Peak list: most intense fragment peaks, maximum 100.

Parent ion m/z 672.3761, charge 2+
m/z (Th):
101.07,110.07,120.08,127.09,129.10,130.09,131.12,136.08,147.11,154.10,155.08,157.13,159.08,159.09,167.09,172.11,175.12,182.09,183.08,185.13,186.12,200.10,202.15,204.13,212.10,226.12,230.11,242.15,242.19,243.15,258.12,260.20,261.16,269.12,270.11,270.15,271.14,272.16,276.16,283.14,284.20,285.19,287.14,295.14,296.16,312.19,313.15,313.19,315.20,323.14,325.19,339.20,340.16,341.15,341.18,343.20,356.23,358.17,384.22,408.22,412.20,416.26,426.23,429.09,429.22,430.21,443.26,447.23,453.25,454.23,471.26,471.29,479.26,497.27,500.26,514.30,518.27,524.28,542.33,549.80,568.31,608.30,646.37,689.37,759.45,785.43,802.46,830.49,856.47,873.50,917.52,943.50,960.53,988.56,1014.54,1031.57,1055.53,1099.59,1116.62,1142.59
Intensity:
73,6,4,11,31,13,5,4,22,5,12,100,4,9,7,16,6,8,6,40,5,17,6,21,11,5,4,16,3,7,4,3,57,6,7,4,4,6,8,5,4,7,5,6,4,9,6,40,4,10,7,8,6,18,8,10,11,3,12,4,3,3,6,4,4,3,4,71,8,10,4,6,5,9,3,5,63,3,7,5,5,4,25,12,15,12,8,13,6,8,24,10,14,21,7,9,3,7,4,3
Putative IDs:
#1 ALQASALK(+43.01)AWGGK, secure
Formula: C60H98N18O17; Precursor neutral mass: 1342.738 Da; Order not fixed by the main ion series: A1-L2
Annotation:
m/z 157.13: a_2
m/z 101.07: imm Q
m/z 447.23: y_4
m/z 518.27: y_5
m/z 261.16: y_3
m/z 185.13: b_2
m/z 313.19: b_3
m/z 129.10: y_1-H2O
m/z 147.11: y_1
m/z 204.13: y_2
m/z 200.10: internal QA
m/z 172.11: internal QA-CO
m/z 242.15: internal LQ
m/z 960.53: y_9
m/z 130.09: y_1-NH3
m/z 689.37: y_6
m/z 785.43: y_7-NH3
m/z 384.22: b_4
m/z 356.23: a_4
m/z 212.10: internal ASA-H2O
m/z 454.23: b_5-NH3
m/z 343.20: internal ASAL
m/z 943.50: y_9-NH3
m/z 1031.57: y_10
m/z 159.09: imm W
m/z 873.50: y_8
m/z 453.25: b_5-H2O
m/z 802.46: y_7
m/z 285.19: a_3
m/z 1014.54: y_10-NH3
m/z 243.15: y_3-H2O
m/z 269.12: internal QAS-H2O
m/z 856.47: y_8-NH3
m/z 272.16: internal SAL
m/z 186.12: y_2-H2O
m/z 287.14: internal QAS
m/z 258.12: internal AW
m/z 159.08: internal AS
m/z 443.26: a_5
m/z 429.22: y_4-H2O
m/z 230.11: internal ASA
m/z 296.16: b_3-NH3
m/z 471.26: b_5
m/z 430.21: y_4-NH3
m/z 524.28: b_6-H2O
m/z 358.17: internal QASA
m/z 1142.59: y_11-NH3

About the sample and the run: Organism: Homo sapiens. Sample conditions: clinical group: histologically normal; time: adult; material: platelets; extract: SDS-PAGE gel protein fractionation; method: gel fractionation, LTQ Orbitrap Velos; fraction: 22. Protease for the digest: trypsin. How were the ions fragmented? By HCD.